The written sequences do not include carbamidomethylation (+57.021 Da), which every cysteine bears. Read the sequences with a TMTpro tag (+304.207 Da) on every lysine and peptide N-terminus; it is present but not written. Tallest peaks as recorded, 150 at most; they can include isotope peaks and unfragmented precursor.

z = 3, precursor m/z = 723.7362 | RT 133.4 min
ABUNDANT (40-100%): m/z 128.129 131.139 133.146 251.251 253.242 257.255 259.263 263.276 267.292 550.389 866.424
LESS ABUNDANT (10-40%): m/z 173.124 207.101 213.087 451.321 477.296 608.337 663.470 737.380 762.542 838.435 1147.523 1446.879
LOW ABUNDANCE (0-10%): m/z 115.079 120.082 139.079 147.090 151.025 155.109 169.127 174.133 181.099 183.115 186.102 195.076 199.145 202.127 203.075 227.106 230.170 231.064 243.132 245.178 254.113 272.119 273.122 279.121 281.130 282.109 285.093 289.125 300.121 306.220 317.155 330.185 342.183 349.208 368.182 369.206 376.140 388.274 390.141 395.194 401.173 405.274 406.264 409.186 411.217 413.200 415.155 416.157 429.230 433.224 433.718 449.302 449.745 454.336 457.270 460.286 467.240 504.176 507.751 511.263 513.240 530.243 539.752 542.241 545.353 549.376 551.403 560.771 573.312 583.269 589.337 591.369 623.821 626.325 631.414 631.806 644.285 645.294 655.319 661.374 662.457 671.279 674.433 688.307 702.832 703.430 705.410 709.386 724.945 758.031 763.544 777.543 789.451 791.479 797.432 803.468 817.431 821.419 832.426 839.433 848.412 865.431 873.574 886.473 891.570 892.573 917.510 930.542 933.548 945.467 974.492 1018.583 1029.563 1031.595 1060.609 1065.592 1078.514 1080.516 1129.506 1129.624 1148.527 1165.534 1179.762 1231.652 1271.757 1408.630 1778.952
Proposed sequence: TAMEEPDSLEVLVK
How sure: very high
Modified residues: only the fixed ones; Mass error: -1.3 ppm; Intensity explained: 42%
Fragment annotation:
- 128.129: tag reporter
- 131.139: tag reporter
- 133.146: tag reporter
- 282.109: int. PDS-18
- 300.121: int. PDS
- 406.264: b1
- 413.200: int. PDSL
- 449.302: a2
- 451.321: y1
- 477.296: b2
- 542.241: int. PDSLE
- 550.389: y2
- 608.337: b3
- 663.470: y3
- 709.386: a4
- 737.380: b4
- 762.542: y4
- 763.544: y4 isotope
- 838.435: y12-17^2
- 848.412: b5-18
- 866.424: b5
- 873.574: y5-18
- 891.570: y5
- 892.573: y5 isotope
- 945.467: b6-18
- 1078.514: b7
- 1147.523: b8-18
- 1148.527: b8-18 isotope
- 1165.534: b8

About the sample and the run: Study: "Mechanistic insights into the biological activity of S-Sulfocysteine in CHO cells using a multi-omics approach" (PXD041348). The specimen is from Cricetulus griseus. Experimental condition: run type: fraction series; strain: CHO-K1 GS; material: cells; extract: tryptic peptides, high pH reversed-phase fraction; fraction: fraction 2. Enzyme used for proteolysis: trypsin. MS instrument: timsTOF Pro.